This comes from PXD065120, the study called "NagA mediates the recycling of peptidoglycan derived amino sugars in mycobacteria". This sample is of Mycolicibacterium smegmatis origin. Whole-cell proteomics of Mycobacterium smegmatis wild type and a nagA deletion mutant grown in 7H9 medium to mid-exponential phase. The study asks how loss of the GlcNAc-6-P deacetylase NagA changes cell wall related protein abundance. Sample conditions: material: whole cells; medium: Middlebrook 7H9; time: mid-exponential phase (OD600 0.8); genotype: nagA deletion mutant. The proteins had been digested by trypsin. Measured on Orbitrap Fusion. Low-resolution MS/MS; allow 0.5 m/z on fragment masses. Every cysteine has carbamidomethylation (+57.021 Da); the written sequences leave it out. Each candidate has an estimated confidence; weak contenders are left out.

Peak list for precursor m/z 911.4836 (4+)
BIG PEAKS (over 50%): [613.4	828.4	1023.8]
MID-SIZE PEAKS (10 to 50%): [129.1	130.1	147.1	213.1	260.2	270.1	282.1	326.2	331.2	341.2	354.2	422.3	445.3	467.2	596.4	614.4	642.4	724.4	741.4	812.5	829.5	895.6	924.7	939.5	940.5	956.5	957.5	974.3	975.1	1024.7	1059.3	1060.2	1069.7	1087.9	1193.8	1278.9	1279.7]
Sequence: AKAEELGLTWLAEIGAHGVVAGPDSTLQSQPANAIK
Estimated confidence: 99%
Formula: C161H260N44O52 | Theoretical neutral mass: 3641.9053 Da | Error: -0.0 ppm | Matched intensity: 74% | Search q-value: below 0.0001 | Protein match: Probable acetyl-CoA acetyltransferase (MSMEG_4920, A0R1Y7) | Taxon: Mycolicibacterium smegmatis | Precursor neutral mass: 3641.905 Da | Order not shown by the fragments: A1-L6, G7-L8, T9-G18, P23-D24, S25-T26, P31-A32
Fragment ions: {"129.1": "y1-H2O+", "147.1": "y1+", "260.2": "y2+", "331.2": "y3+", "445.3": "y4+", "596.4": "y6-NH3+", "613.4": "y6+", "614.4": "y6+ M+1", "642.4": "b6+", "724.4": "y7-NH3+", "741.4": "y7+", "812.5": "b8+", "828.4": "y8+", "829.5": "y8+ M+1", "895.6": "b9-H2O+", "924.7": "b18++", "939.5": "y9-NH3+ or b28+++", "956.5": "y9+", "957.5": "y9+ M+1", "974.3": "b19++", "1023.8": "b20++", "1059.3": "b21++", "1069.7": "y10+", "1087.9": "b22++", "1193.8": "b24++"}